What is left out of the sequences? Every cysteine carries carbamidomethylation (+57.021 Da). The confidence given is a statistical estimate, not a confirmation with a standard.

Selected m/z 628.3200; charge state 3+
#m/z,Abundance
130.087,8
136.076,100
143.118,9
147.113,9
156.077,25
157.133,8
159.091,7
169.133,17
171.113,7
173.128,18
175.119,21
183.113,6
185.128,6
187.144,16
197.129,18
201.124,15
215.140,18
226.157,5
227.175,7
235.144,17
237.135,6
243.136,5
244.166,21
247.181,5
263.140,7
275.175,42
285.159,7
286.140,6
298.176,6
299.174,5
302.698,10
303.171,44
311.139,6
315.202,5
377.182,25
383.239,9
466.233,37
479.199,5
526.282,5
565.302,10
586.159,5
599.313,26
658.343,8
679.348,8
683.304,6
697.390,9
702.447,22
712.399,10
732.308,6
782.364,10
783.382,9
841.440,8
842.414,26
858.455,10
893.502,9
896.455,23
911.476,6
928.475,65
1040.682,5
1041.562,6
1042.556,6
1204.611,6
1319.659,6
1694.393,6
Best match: [+42.0106]-IFYVNYLSELSEHVK (confident, 99%)
Modifications: acetylation on the N-terminus
Theoretical neutral mass: 1881.9513 Da
Precursor error: -6.9 ppm
Share of listed intensity explained: 61%
Source protein: Rho GTPase-activating protein 1 (ARHGAP1, Q07960)
Protein positions: 186-200
Protein's organism: Homo sapiens
Order taken from the database: I1-F2, S11-E12, H13-V14
Identified fragments:
y1-NH3 130.087
immonium Y 136.076
y1 147.113
internal-LS-CO 173.128
internal-LS-H2O 183.113
internal-LS 201.124
internal-EL-CO 215.140
internal-YV-CO 235.144
internal-HV 237.135
internal-EL 243.136
internal-YV 263.140
a2 275.175
b2-H2O 285.159
b2 303.171
internal-FY 311.139
internal-YVN 377.182
y3 383.239
b3 466.233
b4 565.302
y5 599.313
b5 679.348
y6 712.399
y7 841.440
b6 842.414
y8 928.475
y9 1041.562
y9 isotope 1042.556
y10 1204.611

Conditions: The specimen is from Homo sapiens. Protein cleavage by trypsin. Fragmentation was carried out by HCD.